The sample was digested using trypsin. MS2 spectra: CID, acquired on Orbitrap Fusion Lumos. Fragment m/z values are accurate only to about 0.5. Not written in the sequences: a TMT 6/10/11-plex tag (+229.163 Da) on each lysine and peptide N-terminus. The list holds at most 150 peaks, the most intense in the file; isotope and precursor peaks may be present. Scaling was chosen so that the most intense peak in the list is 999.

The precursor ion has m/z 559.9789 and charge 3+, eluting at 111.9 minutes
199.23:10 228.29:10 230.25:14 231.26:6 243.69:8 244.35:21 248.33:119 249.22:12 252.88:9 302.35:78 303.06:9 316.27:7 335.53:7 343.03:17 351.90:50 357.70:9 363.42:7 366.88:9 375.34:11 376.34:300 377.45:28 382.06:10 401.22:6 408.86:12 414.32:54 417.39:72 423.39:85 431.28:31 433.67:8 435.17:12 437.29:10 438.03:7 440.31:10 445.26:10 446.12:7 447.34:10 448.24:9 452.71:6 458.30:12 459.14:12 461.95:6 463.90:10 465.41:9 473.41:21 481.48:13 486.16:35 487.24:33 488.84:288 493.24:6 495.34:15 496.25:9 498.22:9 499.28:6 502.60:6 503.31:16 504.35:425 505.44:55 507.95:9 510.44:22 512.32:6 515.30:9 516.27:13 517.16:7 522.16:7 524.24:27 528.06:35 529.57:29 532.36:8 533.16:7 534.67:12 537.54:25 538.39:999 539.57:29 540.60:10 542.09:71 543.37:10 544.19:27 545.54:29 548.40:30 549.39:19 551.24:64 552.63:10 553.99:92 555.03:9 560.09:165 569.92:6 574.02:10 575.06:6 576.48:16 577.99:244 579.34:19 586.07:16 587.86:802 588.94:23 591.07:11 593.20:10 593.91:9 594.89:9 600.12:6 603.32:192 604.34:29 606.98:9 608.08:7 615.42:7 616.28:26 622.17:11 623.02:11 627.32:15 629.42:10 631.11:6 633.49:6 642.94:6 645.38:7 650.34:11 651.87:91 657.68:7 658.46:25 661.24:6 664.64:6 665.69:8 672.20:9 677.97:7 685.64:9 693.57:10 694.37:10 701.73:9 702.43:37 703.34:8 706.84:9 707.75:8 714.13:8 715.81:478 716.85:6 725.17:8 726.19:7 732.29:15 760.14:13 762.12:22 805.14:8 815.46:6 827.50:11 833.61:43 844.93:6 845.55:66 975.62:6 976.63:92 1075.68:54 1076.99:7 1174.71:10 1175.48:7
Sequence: DDGNTIMVVQK
Assignment confidence: confident, 99%
Modifications: only the fixed ones
Chemical formula: C66[13C]8H126N16[15N]2O23S
Error: -1.4 ppm
Share of listed intensity explained: 60%
Peak assignments: 538.39 = b8^2+, 587.86 = b9^2+, 504.35 = y2, 376.34 = y1, 488.84 = b7^2+, 603.32 = y3 or a4, 553.99 = precursor-H2O^3+, 976.63 = b7, 651.87 = b10^2+, 423.39 = b6^2+, 302.35 = y3^2+, 417.39 = y5^2+, 845.55 = b6, 505.44 = y2 isotope, 1075.68 = b8, 414.32 = b6-H2O^2+, 351.90 = y4^2+, 833.61 = y5, 702.43 = y4, 377.45 = y1 isotope, 658.46 = y10-H2O^2+, 703.34 = y4 isotope